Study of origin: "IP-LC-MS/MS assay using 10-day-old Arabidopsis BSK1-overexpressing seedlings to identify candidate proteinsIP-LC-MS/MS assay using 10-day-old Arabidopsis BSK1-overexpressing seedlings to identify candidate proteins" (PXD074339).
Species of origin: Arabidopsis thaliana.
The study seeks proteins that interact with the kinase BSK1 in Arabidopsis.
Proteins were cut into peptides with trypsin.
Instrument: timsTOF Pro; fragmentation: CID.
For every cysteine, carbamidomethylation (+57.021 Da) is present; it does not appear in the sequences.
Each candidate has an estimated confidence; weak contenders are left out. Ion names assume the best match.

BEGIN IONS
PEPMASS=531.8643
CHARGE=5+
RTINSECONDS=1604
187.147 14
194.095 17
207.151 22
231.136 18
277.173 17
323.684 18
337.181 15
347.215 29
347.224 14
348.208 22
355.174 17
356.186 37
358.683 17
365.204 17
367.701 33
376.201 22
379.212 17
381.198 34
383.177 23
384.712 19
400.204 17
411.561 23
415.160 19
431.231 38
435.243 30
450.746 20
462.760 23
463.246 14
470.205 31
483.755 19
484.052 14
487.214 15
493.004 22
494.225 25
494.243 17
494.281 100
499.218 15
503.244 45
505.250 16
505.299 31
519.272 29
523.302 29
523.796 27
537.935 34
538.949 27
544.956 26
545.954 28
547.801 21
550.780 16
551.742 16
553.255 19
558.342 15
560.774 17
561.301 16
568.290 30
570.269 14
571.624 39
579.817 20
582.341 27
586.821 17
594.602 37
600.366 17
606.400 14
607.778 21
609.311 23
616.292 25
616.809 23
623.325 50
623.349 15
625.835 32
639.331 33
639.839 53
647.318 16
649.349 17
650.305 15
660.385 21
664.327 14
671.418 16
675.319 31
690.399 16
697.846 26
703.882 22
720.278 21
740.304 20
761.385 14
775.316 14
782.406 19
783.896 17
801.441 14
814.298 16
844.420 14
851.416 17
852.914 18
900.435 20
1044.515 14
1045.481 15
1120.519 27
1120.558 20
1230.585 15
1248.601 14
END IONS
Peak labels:
- 400.204: y7-18^2+
- 494.243: y9-18^2+
- 494.281: y4
- 503.244: y9^2+
- 505.299: b4-18
- 523.302: b4
- 537.935: y14^3+
- 551.742: y10-18^2+
- 571.624: y15^3+
- 623.325: y5
- 639.331: b11-17^2+
- 649.349: b6-18
- 900.435: y8-18
- 1044.515: b9
- 1120.519: y10
- 1230.585: y11-18
Assignment: EKHKGSFETIHIQDSTGHEFATR (confidence 0.90)
Modifications: none; Error: +0.5 ppm; Share of listed intensity explained: 22%; Bonds covered: 7 of 22; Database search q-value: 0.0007; Precursor neutral mass: 2654.285 Da; Residues whose order the peaks leave open: E1-K4, G5-E8, I10-Q13, S15-H18, F20-R23